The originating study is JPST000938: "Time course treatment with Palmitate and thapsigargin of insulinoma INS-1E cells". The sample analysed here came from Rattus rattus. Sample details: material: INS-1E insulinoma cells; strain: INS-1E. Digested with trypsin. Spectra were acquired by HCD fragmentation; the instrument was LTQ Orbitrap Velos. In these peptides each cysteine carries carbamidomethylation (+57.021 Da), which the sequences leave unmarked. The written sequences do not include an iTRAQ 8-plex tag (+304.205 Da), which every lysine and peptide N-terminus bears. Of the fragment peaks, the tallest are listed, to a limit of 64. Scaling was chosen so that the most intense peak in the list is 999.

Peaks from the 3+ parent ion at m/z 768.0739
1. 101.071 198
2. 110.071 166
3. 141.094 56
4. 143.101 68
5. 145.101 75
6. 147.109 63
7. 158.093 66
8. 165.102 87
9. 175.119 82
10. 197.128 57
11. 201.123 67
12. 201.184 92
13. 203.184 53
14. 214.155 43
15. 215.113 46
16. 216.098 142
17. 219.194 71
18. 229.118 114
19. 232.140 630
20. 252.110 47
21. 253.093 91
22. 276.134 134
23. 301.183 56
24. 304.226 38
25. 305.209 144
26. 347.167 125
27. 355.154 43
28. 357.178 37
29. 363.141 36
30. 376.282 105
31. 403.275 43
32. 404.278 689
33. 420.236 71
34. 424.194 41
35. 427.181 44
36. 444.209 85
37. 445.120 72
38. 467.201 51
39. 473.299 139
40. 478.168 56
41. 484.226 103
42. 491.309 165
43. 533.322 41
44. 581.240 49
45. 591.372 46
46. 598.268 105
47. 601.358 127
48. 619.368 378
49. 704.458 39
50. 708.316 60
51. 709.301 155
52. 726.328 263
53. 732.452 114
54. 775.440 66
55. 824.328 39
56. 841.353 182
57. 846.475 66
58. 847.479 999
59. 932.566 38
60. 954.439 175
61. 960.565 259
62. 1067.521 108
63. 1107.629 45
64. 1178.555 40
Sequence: VSQLDLFQLLDQNHDGR
Confidence: secure
Modifications: only the fixed ones
Chemical formula: C93[13C]7H160N29[15N]O32
Precursor error: -0.9 ppm
Explained intensity: 84%
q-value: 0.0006
Measured neutral mass: 2301.200 Da
Order not shown by the fragments: none
Annotation:
- y1, 175.119
- y2, 232.140
- y3, 347.167
- y4, 484.226
- y5, 598.268
- y6, 726.328
- y7, 841.353
- y8, 954.439
- y9, 1067.521
- b1, 404.278
- b2, 491.309
- b3, 619.368
- b4, 732.452
- b5, 847.479
- b6, 960.565
- b7, 1107.629
- y1-NH3, 158.093
- y2-NH3, 215.113
- y4-NH3, 467.201
- y5-NH3, 581.240
- y6-H2O, 708.316
- y6-NH3, 709.301
- y6-NH3 2+, 355.154
- y7-NH3, 824.328
- y10-NH3, 1178.555
- b2-H2O, 473.299
- b3-H2O, 601.358
- a1, 376.282
- a3, 591.372
- a4, 704.458
- a6, 932.566
- int(LD-CO), 201.123
- int(SQ), 216.098
- int(LD), 229.118
- int(NH), 252.110
- int(HD), 253.093
- int(FQ), 276.134
- int(QLD), 357.178
- int(SQLD), 444.209
- imm. Q, 101.071
- imm. H, 110.071
- cleaved tag, 305.209